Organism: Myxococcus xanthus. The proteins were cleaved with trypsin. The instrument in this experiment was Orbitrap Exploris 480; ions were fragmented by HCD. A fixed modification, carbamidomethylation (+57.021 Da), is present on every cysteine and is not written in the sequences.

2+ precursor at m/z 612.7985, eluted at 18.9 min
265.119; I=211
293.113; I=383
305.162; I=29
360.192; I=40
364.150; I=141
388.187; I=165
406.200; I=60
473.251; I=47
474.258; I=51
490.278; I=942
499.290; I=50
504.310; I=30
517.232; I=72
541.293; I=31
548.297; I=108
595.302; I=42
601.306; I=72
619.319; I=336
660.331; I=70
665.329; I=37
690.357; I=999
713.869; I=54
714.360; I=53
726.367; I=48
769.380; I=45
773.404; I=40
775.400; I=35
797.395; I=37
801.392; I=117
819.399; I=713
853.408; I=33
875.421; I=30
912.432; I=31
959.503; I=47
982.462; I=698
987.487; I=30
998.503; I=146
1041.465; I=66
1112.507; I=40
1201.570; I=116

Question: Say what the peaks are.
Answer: 490.278: y(4) | 619.319: y(5) | 690.357: y(6) | 819.399: y(7) | 982.462: y(8) | 406.200: b(3) | 305.162: y(2)-17 | 473.251: y(4)-17 | 601.306: y(5)-18 | 801.392: y(7)-18 | 388.187: b(3)-18 | 517.232: b(4)-18 | 265.119: int(YE-28) | 293.113: int(YE) | 364.150: int(YEA)

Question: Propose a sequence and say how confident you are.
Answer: ELYEAEPAFR 0.99

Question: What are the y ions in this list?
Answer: y4, y5, y6, y7 and y8.

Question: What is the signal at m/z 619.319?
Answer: m/z 619.319 = y(5); the last 5 residues (EPAFR), charge 1+.